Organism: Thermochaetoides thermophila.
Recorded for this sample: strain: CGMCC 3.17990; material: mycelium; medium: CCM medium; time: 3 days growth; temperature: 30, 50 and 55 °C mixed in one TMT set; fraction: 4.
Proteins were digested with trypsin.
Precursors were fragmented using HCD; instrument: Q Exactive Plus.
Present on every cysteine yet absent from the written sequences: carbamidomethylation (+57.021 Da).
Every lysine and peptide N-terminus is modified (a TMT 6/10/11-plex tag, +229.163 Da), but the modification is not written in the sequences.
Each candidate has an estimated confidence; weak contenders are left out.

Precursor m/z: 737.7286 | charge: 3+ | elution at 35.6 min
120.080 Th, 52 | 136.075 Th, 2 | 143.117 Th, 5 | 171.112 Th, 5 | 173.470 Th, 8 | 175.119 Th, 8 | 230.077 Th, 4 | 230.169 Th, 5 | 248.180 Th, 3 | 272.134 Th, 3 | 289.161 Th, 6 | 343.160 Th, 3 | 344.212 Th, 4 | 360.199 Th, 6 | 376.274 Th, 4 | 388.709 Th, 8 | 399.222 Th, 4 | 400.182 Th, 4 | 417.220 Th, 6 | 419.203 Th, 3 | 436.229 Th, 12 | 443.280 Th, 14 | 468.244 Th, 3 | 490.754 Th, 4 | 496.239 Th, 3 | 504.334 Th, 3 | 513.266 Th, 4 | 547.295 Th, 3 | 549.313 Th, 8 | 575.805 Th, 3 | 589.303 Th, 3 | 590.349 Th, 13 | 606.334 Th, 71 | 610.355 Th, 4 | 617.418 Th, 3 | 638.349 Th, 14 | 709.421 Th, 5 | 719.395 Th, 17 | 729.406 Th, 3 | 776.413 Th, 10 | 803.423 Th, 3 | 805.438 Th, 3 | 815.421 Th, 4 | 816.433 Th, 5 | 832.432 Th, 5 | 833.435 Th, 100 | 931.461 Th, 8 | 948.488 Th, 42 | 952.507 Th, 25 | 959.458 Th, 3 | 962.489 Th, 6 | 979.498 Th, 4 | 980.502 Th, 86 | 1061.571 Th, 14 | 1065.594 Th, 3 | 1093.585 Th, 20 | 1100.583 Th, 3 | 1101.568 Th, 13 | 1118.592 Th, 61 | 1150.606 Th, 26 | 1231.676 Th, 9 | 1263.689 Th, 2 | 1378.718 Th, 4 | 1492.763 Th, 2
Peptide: NVFEGGFLGLDNIGLFNR, almost certain
Molecular formula: C99[13C]4H156N25[15N]O28; Mass error: -2.1 ppm; Explained intensity: 87%; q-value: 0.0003; Organism: Chaetomium thermophilum
Fragment annotation: 175.119 [y1]; 289.161 [y2]; 436.229 [y3]; 549.313 [y4]; 606.334 [y5]; 948.488 [y8]; 1061.571 [y9]; 1118.592 [y10]; 1231.676 [y11]; 344.212 [b1]; 443.280 [b2]; 590.349 [b3]; 719.395 [b4]; 776.413 [b5]; 833.435 [b6]; 980.502 [b7]; 1093.585 [b8]; 1150.606 [b9]; 1263.689 [b10]; 1378.718 [b11]; 1492.763 [b12]; 272.134 [y2-NH3]; 419.203 [y3-NH3]; 589.303 [y5-NH3]; 816.433 [y7-NH3]; 931.461 [y8-NH3]; 1100.583 [y10-H2O]; 1101.568 [y10-NH3]; 815.421 [b6-H2O]; 962.489 [b7-H2O]; 805.438 [a6]; 952.507 [a7]; 1065.594 [a8]; 143.117 [internal LG-CO]; 171.112 [internal LG]; 230.077 [internal DN]; 343.160 [internal LDN]; 399.222 [internal LGLD]; 400.182 [internal GLDN]; 120.080 [F immonium]; 230.169 [cleaved tag]